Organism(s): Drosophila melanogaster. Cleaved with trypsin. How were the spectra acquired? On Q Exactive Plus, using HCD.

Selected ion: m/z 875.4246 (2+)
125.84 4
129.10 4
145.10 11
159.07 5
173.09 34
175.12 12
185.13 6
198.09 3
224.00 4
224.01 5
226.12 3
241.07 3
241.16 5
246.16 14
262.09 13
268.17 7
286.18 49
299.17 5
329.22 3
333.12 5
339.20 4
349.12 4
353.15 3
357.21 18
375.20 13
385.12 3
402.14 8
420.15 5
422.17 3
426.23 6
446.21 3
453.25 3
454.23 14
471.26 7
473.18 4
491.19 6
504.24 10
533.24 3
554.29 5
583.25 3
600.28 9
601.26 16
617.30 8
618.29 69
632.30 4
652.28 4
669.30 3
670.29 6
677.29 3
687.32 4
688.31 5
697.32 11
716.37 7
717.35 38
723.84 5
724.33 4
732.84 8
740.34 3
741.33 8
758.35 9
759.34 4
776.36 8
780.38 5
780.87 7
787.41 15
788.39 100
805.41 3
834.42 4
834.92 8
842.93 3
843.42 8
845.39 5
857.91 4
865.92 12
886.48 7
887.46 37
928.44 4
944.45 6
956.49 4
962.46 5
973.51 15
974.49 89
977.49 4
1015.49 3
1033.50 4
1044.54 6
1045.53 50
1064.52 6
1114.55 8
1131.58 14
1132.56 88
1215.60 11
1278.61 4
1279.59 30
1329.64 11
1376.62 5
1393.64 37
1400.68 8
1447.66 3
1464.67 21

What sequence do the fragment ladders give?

Precursor record: m/z 875.4246 | charge 2+ | neutral mass 1748.835 Da.

From the C-terminus, the y series, with water plus one proton (19.018) as its origin:
y1 175.12: +156.10 = R
y2 246.16: +71.04 = A
y3 375.20: +129.04 = possibly E
y4 504.24: +129.04 = E
y6 717.35: +213.11 = perhaps G + R, or N + V (order unknown)
y7 788.39: +71.04 = A
y8 887.46: +99.07 = V
y9 974.49: +87.03 = S
y10 1045.53: +71.04 = A
y12 1279.59: +234.06 = perhaps M(+15.99) + S (order unknown)
y13 1393.64: +114.05 = N
y14 1464.67: +71.03 = A
From the final y ion to the whole peptide (MH+): 285.17 = an unresolved gap

With a proton (1.007) as the starting point, the b ladder from the N-terminus reads:
b2 173.09: +172.08 = perhaps A + T (order unknown)
b3 286.18: +113.09 = L/I
b4 357.21: +71.03 = A
b5 471.26: +114.05 = N
b? 776.36: +305.10 = an unresolved gap
b? 962.46: +186.10 = perhaps S + V (order unknown)
b? 1033.50: +71.04 = A
b? 1132.56: +99.06 = V

The complement of y 504.24 lies 114.05 from b 1132.56: N

Reading, N- to C-terminus: [gap 172.08]LAN[gap 234.06]ASVAVNE[gap 129.04]AR (unresolved stretches are given as masses). Mass does not tell L from I, so L stands for either.

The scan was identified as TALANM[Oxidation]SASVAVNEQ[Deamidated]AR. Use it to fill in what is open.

The gap of 172.08 is TA, calculated 172.085.
The gap of 234.06 is M[Oxidation]S, calculated 234.067.
The gap of 129.04 is Q[Deamidated], calculated 129.043.
The whole peptide comes to 1748.836 Da, against 1748.835 measured.

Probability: 99%
What each peak is:
| m/z | ion |
|---|---|
| 145.10 | a2 |
| 173.09 | b2 |
| 175.12 | y1 |
| 185.13 | AL internal |
| 246.16 | y2 |
| 262.09 | NM[Oxidation] internal |
| 268.17 | b3-H2O |
| 286.18 | b3 |
| 299.17 | LAN internal |
| 329.22 | a4 |
| 333.12 | ANM[Oxidation] internal |
| 339.20 | b4-H2O |
| 349.12 | NM[Oxidation]S internal |
| 357.21 | b4 |
| 375.20 | y3 |
| 420.15 | ANM[Oxidation]S internal |
| 446.21 | LANM[Oxidation] internal |
| 453.25 | b5-H2O |
| 454.23 | b5-NH3 |
| 471.26 | b5 |
| 504.24 | y4 |
| 554.29 | b6-CH4SO |
| 600.28 | b6-H2O |
| 601.26 | b6-NH3 |
| 687.32 | b7-H2O |
| 697.32 | y13²⁺ |
| 717.35 | y6 |
| 723.84 | y14-H2O²⁺ |
| 724.33 | y14-NH3²⁺ |
| 732.84 | y14²⁺ |
| 758.35 | b8-H2O |
| 759.34 | b8-NH3 |
| 776.36 | b8 |
| 780.38 | y15-H2O²⁺ |
| 780.87 | y15-NH3²⁺ |
| 788.39 | y7 |
| 845.39 | b9-H2O |
| 887.46 | y8 |
| 944.45 | b10-H2O |
| 956.49 | y9-H2O |
| 962.46 | b10 |
| 974.49 | y9 |
| 1015.49 | b11-H2O |
| 1033.50 | b11 |
| 1045.53 | y10 |
| 1114.55 | b12-H2O |
| 1132.56 | b12 |
| 1215.60 | y12-CH4SO |
| 1279.59 | y12 |
| 1329.64 | y13-CH4SO |
| 1376.62 | y13-NH3 |
| 1393.64 | y13 |
| 1400.68 | y14-CH4SO |
| 1447.66 | y14-NH3 |
| 1464.67 | y14 |